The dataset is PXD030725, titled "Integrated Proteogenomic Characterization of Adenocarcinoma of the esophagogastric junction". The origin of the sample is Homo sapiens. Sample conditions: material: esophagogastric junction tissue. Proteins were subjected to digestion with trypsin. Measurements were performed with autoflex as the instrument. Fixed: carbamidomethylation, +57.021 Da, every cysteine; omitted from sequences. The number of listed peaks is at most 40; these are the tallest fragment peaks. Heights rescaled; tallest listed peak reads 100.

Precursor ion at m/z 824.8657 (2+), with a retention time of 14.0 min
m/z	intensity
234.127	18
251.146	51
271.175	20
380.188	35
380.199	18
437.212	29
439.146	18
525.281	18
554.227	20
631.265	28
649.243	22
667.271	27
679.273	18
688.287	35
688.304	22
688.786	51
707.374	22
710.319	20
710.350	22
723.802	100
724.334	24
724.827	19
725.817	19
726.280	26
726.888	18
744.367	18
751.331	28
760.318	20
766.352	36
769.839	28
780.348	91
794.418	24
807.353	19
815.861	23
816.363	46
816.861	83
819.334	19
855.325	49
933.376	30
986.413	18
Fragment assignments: y5 = 525.281, y8 +PAT = 794.418, b2 +IH = 251.146, b3 +E = 380.188, b4 +G = 437.212, b6 +CE = 726.280, b7 +E = 855.325, b11^2+ = 631.265, b12^2+ +N = 688.287, b13^2+ +A = 723.802, b14^2+ +L = 780.348, b12-H2O^2+ = 679.273, prec-H2O^2+ = 815.861, prec-NH3^2+ = 816.363, b12^2+ isotope = 688.786, prec-NH3^2+ isotope = 816.861
Peptide: IHEGCEEPATHNALA [0.99]
Modified residues: only the fixed ones
Formula: C68H105N21O25S
Calculated mass: 1647.7311 Da
Error: -8.7 ppm
Share of listed intensity explained: 57%
Protein: Clathrin heavy chain 1 (CLTC, Q00610)
Residues: 866-880
Species: Homo sapiens
Termini: one end was not made by the enzyme
Order taken from the database: I1-H2, C5-E6, P8-T10